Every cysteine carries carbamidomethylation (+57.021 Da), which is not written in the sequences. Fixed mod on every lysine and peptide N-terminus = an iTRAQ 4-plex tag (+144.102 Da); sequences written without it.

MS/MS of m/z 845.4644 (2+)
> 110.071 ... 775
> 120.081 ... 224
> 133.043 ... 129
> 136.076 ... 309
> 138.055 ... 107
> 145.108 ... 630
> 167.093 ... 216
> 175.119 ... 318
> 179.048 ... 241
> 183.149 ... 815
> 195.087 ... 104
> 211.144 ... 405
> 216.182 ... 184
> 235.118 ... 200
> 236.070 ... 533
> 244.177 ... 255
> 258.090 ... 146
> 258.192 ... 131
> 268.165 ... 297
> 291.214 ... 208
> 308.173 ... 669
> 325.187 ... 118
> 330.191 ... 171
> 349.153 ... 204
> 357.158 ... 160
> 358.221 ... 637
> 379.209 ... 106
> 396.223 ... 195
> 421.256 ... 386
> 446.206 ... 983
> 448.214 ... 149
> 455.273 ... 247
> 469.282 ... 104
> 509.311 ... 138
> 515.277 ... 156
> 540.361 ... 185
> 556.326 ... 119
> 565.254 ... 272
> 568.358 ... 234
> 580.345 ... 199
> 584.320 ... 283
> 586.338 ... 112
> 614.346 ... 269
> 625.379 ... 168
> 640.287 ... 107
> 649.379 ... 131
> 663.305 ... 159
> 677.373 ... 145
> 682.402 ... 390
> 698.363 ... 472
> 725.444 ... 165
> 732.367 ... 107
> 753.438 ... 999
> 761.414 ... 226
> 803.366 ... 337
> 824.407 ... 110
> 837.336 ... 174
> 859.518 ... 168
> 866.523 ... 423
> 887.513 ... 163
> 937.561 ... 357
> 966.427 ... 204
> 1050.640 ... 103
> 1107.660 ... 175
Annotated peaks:
y1 +C 179.048
y2 +G 236.070
y3 +L 349.153
y4 +P 446.206
y6 +GH 640.287
y8 +AL 824.407
b1 +V 244.177
b2 +N 358.221
b3 +P 455.273
b4 +L 568.358
b5 +G 625.379
b6 +G 682.402
b7 +A 753.438
b8 +I 866.523
b9 +A 937.561
b10 +L 1050.640
b11 +G 1107.660
b12-17^2+ 614.346
a1 216.182
a4 540.361
a7 725.444
GH-28 internal 167.093
PL-28 internal 183.149
GH internal 195.087
PL internal 211.144
HP internal 235.118
PLG internal 268.165
LGH internal 308.173
NPL internal 325.187
ALGH internal 379.209
PLGGA internal 396.223
PLGGAI internal 509.311
Imm-H 110.071
Imm-C(cam) 133.043
intact tag 145.108
Peptide: VNPLGGAIALGHPLGC
ID confidence: very strong, 99%
Modified residues: only the fixed ones
Monoisotopic mass: 1688.9154 Da
Intensity explained: 67%
Backbone bonds with an ion: 15 of 15
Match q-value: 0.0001
Cleavage: one end was not made by the enzyme
Order taken from the database: none

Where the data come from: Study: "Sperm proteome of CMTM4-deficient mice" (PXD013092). Species of origin: Mus musculus. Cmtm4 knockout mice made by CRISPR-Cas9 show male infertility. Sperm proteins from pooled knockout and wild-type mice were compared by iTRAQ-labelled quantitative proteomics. Experimental condition: material: sperm; itraq mix: Cmtm4 knockout and wild type. enzyme=trypsin. Spectra from Q Exactive.